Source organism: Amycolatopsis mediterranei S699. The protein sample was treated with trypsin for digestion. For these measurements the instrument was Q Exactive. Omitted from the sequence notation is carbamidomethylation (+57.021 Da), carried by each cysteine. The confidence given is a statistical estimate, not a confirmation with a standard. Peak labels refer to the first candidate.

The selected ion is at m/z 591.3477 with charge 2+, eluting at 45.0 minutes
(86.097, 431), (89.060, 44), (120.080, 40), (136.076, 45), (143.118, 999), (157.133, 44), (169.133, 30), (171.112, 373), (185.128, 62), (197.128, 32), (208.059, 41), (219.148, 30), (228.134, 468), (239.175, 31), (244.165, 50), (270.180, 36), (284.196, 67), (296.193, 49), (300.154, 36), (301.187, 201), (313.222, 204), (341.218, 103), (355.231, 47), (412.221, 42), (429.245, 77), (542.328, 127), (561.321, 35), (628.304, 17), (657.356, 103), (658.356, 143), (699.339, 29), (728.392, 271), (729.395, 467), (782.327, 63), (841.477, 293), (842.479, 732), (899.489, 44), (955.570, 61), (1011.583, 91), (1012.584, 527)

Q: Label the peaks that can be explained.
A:
244.165: y2
301.187: y3
429.245: y4
542.328: y5
657.356: y6
728.392: y7
841.477: y8
1011.583: y10
171.112: b2
228.134: b3
341.218: b4
412.221: y4-NH3
143.118: a2
313.222: a4
157.133: int(LA-CO)
185.128: int(LA)
270.180: int(VGI)
284.196: int(GIL)
300.154: int(LAD)
355.231: int(GILA)
86.097: imm(L/I)

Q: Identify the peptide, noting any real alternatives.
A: AVGILADLQGPK (very high)

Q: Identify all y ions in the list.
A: y2, y3, y4, y5, y6, y7, y8 and y10.

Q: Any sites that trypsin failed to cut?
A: No, none.

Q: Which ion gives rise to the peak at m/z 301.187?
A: Ion: y3. m/z: 301.187. Corresponds to the last 3 residues (GPK), charge 1+.